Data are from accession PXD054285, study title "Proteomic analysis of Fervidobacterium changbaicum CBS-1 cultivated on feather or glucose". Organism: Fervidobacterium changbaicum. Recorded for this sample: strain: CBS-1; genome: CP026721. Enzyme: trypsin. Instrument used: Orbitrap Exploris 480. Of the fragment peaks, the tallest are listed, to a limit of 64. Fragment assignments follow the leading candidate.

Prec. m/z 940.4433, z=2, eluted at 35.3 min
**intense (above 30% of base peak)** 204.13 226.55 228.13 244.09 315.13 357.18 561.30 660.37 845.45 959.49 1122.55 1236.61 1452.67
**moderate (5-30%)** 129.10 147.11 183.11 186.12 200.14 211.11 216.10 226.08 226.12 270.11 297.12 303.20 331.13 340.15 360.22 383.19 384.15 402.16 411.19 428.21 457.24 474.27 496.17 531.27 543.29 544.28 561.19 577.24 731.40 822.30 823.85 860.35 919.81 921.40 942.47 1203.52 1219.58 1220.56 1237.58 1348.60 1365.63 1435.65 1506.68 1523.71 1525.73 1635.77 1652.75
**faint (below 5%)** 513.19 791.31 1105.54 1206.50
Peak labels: 147.11 [y(1) +K] | 204.13 [y(2) +G] | 303.20 [y(3) +V] | 360.22 [y(4) +G] | 474.27 [y(5) +N] | 561.30 [y(6) +S] | 660.37 [y(7) +V] | 731.40 [y(8) +A] | 845.45 [y(9) +N] | 959.49 [y(10) +N] | 1122.55 [y(11) +Y] | 1236.61 [y(12) +N] | 1365.63 [y(13) +E] | 1452.67 [y(14) +S] | 1523.71 [y(15) +A] | 1652.75 [y(16) +E] | 228.13 [b(2) +IN] | 357.18 [b(3) +E] | 428.21 [b(4) +A] | 921.40 [b(8)] | 129.10 [y(1)-H2O] | 186.12 [y(2)-H2O] | 457.24 [y(5)-NH3] | 543.29 [y(6)-H2O] | 544.28 [y(6)-NH3] | 942.47 [y(10)-NH3] | 1105.54 [y(11)-NH3] | 1219.58 [y(12)-NH3] | 1348.60 [y(13)-NH3] | 1435.65 [y(14)-NH3] | 1506.68 [y(15)-NH3] | 211.11 [b(2)-NH3] | 340.15 [b(3)-NH3] | 411.19 [b(4)-NH3] | 200.14 [a(2)] | 216.10 [int. NE-CO] | 226.08 [int. NE-H2O] | 244.09 [int. NE] | 297.12 [int. NEA-H2O] | 315.13 [int. NEA] | 331.13 [int. SEN] | 402.16 [int. NEAS]
Match: INEASENYNNAVSNGVGK
Match probability: 99%
PTMs: none
Chemical formula: C77H122N24O31
Monoisotopic mass: 1878.8708 Da
Mass error: +0.7 ppm
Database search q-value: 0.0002
From protein: Carbohydrate ABC transporter permease (CBS1_09110, A0AAE5XDI3)
Position in protein: 246-263
Species: Fervidobacterium changbaicum
Order taken from the database: I1-N2